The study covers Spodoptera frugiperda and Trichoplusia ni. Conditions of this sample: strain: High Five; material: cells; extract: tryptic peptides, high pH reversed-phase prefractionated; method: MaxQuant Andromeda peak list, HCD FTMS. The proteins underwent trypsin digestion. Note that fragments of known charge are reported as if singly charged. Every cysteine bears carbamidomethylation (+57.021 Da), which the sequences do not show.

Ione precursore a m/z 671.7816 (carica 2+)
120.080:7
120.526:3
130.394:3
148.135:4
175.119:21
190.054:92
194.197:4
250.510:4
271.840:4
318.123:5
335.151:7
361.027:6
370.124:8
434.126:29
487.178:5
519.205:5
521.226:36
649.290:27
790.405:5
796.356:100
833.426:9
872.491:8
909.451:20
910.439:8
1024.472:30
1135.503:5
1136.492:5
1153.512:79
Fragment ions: 175.119 = y1 +R; 335.151 = y2 +C; 521.226 = y3 +W; 649.290 = y4 +Q; 796.356 = y5 +F; 909.451 = y6 +I; 1024.472 = y7 +D; 1153.512 = y8 +E; 190.054 = b1 +(ac)-M(ox); 434.126 = b3 +ED; 318.123 = y2-NH3; 1135.503 = y8-H2O; 1136.492 = y8-NH3; 370.124 = b3-CH4SO; 120.080 = imm(F)
Match: (ac)-M(ox)EDIFQWCR, probability 99%
Calculated monoisotopic mass: 1341.5482 Da
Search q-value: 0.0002
Observed mass: 1341.549 Da